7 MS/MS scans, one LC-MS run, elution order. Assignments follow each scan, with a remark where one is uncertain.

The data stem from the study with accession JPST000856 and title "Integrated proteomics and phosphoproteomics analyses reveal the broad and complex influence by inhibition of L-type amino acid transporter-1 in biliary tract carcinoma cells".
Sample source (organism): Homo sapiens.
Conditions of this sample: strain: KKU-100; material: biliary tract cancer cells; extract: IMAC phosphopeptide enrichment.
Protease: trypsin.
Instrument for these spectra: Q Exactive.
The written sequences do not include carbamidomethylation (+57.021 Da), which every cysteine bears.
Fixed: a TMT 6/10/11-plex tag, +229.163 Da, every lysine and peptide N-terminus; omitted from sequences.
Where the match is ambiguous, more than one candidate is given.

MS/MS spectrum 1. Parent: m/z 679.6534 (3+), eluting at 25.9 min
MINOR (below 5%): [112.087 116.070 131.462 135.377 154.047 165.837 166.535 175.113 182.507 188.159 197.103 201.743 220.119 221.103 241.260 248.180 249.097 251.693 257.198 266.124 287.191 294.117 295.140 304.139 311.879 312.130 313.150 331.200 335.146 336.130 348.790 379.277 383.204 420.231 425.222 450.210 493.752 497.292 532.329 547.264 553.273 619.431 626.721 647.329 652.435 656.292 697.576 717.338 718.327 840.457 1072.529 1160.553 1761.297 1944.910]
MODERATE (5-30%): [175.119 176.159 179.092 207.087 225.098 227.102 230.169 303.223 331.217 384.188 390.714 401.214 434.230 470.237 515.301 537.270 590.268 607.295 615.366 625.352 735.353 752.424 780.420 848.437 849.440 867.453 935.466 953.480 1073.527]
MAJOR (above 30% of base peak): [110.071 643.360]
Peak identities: 175.119 [y1 +R], 401.214 [y3 +PE], 331.217 [b1 +T], 515.301 [b3 +PS], 643.360 [b4 +Q], 780.420 [b5 +H], 390.714 [b5 2+], 867.453 [b6 +S], 434.230 [b6 2+], 383.204 [y3-H2O], 384.188 [y3-NH3], 470.237 [y4-H3PO4], 607.295 [y5-H3PO4], 735.353 [y6-H3PO4], 848.437 [y7-H3PO4], 935.466 [y8-H3PO4], 1072.529 [y9-H3PO4], 497.292 [b3-H2O], 625.352 [b4-H2O], 849.440 [b6-H2O], 425.222 [b6-H2O 2+], 493.752 [b7-H2O 2+], 1073.527 [b8-H2O], 537.270 [b8-H2O 2+], 303.223 [a1], 615.366 [a4], 752.424 [a5], 197.103 [internal HS-CO], 207.087 [internal HS-H2O], 225.098 [internal HS], 227.102 [internal PE], 266.124 [internal QH], 294.117 [internal SHS-H2O], 295.140 [internal PSQ-H2O], 312.130 [internal SHS], 313.150 [internal PSQ], 450.210 [internal PSQH], 110.071 [H immonium], 112.087 [R-NH3 immonium], 230.169 [tag ion]
ID: TPSQHSHSIQHS[+79.9663]PER
Probability: 99%
Also possible: -
PTMs: phosphorylation on S12 | Chemical formula: C79[13C]4H131N27[15N]O30P | Theoretical neutral mass: 2035.9428 Da | Explained intensity: 75% | Organism: Homo sapiens

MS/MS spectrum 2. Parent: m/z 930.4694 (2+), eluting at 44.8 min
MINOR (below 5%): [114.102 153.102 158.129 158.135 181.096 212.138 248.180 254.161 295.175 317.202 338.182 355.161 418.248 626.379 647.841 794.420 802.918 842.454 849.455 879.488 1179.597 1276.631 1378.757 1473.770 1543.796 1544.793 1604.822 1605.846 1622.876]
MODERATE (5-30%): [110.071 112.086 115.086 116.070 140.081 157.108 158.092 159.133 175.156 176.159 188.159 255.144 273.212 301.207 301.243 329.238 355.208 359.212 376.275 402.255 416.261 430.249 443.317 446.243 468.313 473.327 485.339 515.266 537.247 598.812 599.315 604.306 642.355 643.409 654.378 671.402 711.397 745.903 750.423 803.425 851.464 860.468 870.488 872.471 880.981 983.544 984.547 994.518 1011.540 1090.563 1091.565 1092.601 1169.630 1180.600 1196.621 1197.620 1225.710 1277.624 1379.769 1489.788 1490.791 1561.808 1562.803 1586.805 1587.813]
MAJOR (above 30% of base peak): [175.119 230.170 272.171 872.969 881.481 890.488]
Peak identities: 175.119 [y1 +R], 272.171 [y2 +P], 329.238 [b1 +V], 485.339 [b2 +R], 671.402 [b4 +GE], 1011.540 [b8], 1196.621 [b11 +AGG], 598.812 [b11 2+], 157.108 [y1-H2O], 158.092 [y1-NH3], 254.161 [y2-H2O], 255.144 [y2-NH3], 355.208 [y3-H3PO4], 750.423 [y8-H3PO4], 1090.563 [y12-H3PO4], 468.313 [b2-NH3], 654.378 [b4-NH3], 711.397 [b5-NH3], 994.518 [b8-NH3], 1179.597 [b11-NH3], 1489.788 [b14-H3PO4], 301.243 [a1], 643.409 [a4], 983.544 [a8], 880.981 [prec-H3PO4 2+], 355.161 [internal PGEA], 112.086 [R-NH3 immonium], 230.170 [tag ion], 599.315 [b11 2+ 13C], 881.481 [prec-H3PO4 2+ 13C], 984.547 [a8 13C], 1091.565 [y12-H3PO4 13C], 1180.600 [b11-NH3 13C], 1197.620 [b11 13C], 1490.791 [b14-H3PO4 13C]
ID: VRGEGPGEAGGPLT[+79.9663]PR via the M+1 peak
Probability: 99%
Also possible: -
PTMs: phosphorylation on T14 | Chemical formula: C73[13C]4H129N23[15N]O27P | Theoretical neutral mass: 1857.9301 Da | Explained intensity: 55% | Organism: Homo sapiens

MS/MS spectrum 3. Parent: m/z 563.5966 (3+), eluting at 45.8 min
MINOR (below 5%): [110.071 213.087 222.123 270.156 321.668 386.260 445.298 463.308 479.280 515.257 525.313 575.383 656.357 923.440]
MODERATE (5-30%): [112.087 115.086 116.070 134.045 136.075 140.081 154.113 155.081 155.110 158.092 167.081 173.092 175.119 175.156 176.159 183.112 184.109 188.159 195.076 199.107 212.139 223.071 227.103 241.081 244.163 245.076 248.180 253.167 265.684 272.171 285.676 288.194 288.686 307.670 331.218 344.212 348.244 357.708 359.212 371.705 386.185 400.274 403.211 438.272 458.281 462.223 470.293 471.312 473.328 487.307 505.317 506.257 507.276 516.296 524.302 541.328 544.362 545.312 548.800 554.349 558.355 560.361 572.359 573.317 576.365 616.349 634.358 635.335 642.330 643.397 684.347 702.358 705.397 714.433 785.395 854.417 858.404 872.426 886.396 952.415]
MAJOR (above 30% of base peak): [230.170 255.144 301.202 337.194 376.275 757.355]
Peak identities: 175.119 [y1 +R], 272.171 [y2 +P], 403.211 [y3 +M], 516.296 [y4 +L], 573.317 [y5 +G], 702.358 [y6 +E], 331.218 [b1 +T], 244.163 [b2 2+ +R], 558.355 [b3 +A], 337.194 [b4 2+ +N[+0.9840]], 158.092 [y1-NH3], 255.144 [y2-NH3], 386.185 [y3-NH3], 684.347 [y6-H2O], 785.395 [y7-CH4SO], 470.293 [b2-NH3], 541.328 [b3-NH3], 656.357 [b4-NH3], 371.705 [b5-H3PO4 2+], 112.087 [R-NH3 immonium], 230.170 [tag ion]
ID: TRAN[+0.9840]S[+79.9663]M[+15.9949]EGLMPR
Probability: 90%
Also possible: -
PTMs: deamidation on N4, phosphorylation on S5 and oxidation on M6 | Chemical formula: C62[13C]4H115N19[15N]O25PS2 | Theoretical neutral mass: 1687.7626 Da | Explained intensity: 34% | Organism: Homo sapiens

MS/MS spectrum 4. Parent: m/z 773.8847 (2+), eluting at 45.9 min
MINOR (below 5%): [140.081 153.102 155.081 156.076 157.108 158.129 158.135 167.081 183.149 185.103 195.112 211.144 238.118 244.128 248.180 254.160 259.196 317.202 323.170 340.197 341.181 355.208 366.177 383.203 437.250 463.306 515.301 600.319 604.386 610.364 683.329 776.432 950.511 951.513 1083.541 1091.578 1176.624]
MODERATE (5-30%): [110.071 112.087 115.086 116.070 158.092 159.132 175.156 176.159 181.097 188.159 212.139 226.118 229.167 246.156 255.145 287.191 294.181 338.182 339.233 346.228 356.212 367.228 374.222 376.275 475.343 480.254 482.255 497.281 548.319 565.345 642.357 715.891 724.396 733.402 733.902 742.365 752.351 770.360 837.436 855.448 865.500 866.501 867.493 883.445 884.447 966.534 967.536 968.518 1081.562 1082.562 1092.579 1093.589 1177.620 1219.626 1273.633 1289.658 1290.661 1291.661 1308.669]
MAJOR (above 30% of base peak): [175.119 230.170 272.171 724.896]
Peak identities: 175.119 [y1 +R], 272.171 [y2 +P], 367.228 [b1 +H], 482.255 [b2 +D], 683.329 [b5 +SGG], 770.360 [b6 +S], 883.445 [b7 +L], 1093.589 [b9 +PL], 157.108 [y1-H2O], 158.092 [y1-NH3], 254.160 [y2-H2O], 255.145 [y2-NH3], 355.208 [y3-H3PO4], 565.345 [y5-H3PO4], 966.534 [y10-H3PO4], 1081.562 [y11-H3PO4], 752.351 [b6-H2O], 1176.624 [b10-H3PO4], 339.233 [a1], 742.365 [a6], 855.448 [a7], 724.396 [prec-H3PO4 2+], 110.071 [H immonium], 112.087 [R-NH3 immonium], 230.170 [tag ion], 724.896 [prec-H3PO4 2+ 13C], 884.447 [b7 13C], 967.536 [y10-H3PO4 13C], 1082.562 [y11-H3PO4 13C], 1177.620 [b10-H3PO4 13C]
ID: HDSGGSLPLT[+79.9663]PR via the M+1 peak
Probability: 99%
Also possible: -
PTMs: phosphorylation on T10 | Chemical formula: C60[13C]4H106N18[15N]O23P | Theoretical neutral mass: 1544.7551 Da | Explained intensity: 50% | Organism: Homo sapiens

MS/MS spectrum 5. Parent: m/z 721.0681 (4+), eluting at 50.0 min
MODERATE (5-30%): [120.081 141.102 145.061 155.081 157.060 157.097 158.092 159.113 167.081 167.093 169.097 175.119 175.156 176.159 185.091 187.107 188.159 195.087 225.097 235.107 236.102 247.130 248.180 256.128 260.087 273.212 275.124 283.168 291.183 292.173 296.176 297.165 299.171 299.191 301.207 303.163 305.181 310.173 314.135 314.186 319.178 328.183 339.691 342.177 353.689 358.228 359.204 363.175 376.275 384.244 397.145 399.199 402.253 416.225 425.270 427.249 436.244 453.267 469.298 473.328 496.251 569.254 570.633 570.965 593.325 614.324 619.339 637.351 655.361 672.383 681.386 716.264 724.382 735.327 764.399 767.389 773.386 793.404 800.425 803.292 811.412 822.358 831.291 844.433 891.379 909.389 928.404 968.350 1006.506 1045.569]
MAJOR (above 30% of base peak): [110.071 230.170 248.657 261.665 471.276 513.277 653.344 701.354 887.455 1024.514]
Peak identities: 175.119 [y1 +R], 359.204 [y3 +PS], 416.225 [y4 +G], 513.277 [y5 +P], 614.324 [y6 +T], 701.354 [y7 +S], 800.425 [y8 +V], 887.455 [y9 +S], 1024.514 [y10 +H], 342.177 [y10 3+], 301.207 [b1 +A], 402.253 [b2 +T], 569.254 [b3 +S[+79.9663]], 822.358 [b22 3+], 158.092 [y1-NH3], 399.199 [y4-NH3], 496.251 [y5-NH3], 1006.506 [y10-H2O], 384.244 [b2-H2O], 471.276 [b3-H3PO4], 655.361 [b5-H3PO4], 735.327 [b5-H2O], 909.389 [b7-H2O], 273.212 [a1], 145.061 [internal SG], 155.081 [internal PG], 157.097 [internal PS-CO], 159.113 [internal SV-CO], 167.081 [internal PS-H2O], 167.093 [internal GH-CO], 169.097 [internal SV-H2O], 185.091 [internal PS], 187.107 [internal SV], 195.087 [internal GH], 225.097 [internal HS], 247.130 [internal HH-CO], 256.128 [internal TPG], 260.087 [internal SGD], 275.124 [internal HH], 110.071 [H immonium], 120.081 [F immonium], 230.170 [tag ion]
ID: ATS[+79.9663]PSSSVSGDFDDGHHSVSTPGPSR via the M+1 peak
Probability: 95%
Also possible: -
PTMs: phosphorylation on S3 | Chemical formula: C113[13C]4H180N34[15N]O48P | Theoretical neutral mass: 2879.2562 Da | Explained intensity: 56% | Organism: Homo sapiens

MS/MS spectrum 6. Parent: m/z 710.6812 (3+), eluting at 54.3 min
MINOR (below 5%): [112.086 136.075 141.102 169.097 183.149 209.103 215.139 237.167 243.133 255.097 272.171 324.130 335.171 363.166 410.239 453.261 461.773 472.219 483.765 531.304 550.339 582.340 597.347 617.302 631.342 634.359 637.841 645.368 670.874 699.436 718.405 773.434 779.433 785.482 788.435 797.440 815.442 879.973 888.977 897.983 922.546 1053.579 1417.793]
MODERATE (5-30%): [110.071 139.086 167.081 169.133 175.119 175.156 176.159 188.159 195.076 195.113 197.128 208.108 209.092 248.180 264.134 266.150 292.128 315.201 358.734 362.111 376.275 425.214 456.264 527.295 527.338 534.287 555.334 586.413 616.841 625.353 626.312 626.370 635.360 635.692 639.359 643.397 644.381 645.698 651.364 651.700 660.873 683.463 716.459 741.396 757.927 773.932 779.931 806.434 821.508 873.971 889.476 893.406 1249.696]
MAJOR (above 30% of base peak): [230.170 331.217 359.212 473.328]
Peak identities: 376.275 [y1 +K], 473.328 [y2 +P], 237.167 [y2 2+], 586.413 [y3 +L], 683.463 [y4 +P], 359.212 [b1 +E], 456.264 [b2 +P], 555.334 [b3 +V], 626.370 [b4 +A], 741.396 [b5 +N[+0.9840]], 483.765 [b7-H2O 2+], 331.217 [a1], 527.338 [a3], 112.086 [R-NH3 immonium], 230.170 [tag ion]
ID: EPVAN[+0.9840]SRES[+79.9663]S[+79.9663]PLPK
Probability: 60%
Also possible: EPVANS[+79.9663]RESS[+79.9663]PLPK via the M+1 peak (confidence 10%); EPVANSRES[+79.9663]S[+79.9663]PLPK via the M+1 peak (confidence 10%)

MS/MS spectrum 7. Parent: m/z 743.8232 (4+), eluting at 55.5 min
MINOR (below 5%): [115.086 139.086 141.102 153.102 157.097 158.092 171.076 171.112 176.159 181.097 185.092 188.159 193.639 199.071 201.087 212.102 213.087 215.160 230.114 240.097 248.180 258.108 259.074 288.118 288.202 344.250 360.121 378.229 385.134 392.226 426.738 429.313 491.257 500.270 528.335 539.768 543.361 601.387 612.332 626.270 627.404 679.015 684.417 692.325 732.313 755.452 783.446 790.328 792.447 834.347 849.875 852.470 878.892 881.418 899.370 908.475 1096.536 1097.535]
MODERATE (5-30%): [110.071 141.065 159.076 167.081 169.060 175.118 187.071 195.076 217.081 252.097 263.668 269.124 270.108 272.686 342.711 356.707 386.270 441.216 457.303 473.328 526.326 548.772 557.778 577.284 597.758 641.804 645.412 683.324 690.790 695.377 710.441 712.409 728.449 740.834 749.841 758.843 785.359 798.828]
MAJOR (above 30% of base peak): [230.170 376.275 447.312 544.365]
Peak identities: 376.275 [y1 +K], 447.312 [y2 +A], 544.365 [y3 +P], 272.686 [y3 2+], 645.412 [y4 +T], 792.447 [y5 +M[+15.9949]], 386.270 [b1 +R], 193.639 [b1 2+], 457.303 [b2 +A], 881.418 [b5 +S[+79.9663]WA], 441.216 [b5 2+], 627.404 [y4-H2O], 728.449 [y5-CH4SO], 526.326 [b3-H3PO4], 263.668 [b3-H3PO4 2+], 712.409 [b4-H3PO4], 356.707 [b4-H3PO4 2+], 783.446 [b5-H3PO4], 392.226 [b5-H3PO4 2+], 557.778 [b8-H3PO4 2+], 597.758 [b8-H2O 2+], 626.270 [b9-H2O 2+], 690.790 [b10-H2O 2+], 758.843 [b12-H3PO4 2+], 798.828 [b12-H2O 2+], 834.347 [b13-H2O 2+], 429.313 [a2], 141.065 [internal AS-H2O], 159.076 [internal AS], 169.060 [internal GE-H2O], 187.071 [internal GE], 199.071 [internal SE-H2O], 201.087 [internal AE], 217.081 [internal SE], 240.097 [internal AEG-H2O], 258.108 [internal AEG], 270.108 [internal ASE-H2O], 288.118 [internal ASE], 230.170 [tag ion]
ID: RAS[+79.9663]WASEN[+0.9840]GETDAEGT[+79.9663]QM[+15.9949]TPAK
Probability: 90%
Also possible: -
PTMs: phosphorylation on S3, deamidation on N8, phosphorylation on T16 and oxidation on M18 | Chemical formula: C111[13C]8H190N30[15N]2O50P2S | Theoretical neutral mass: 2971.2714 Da | Explained intensity: 62% | Organism: Homo sapiens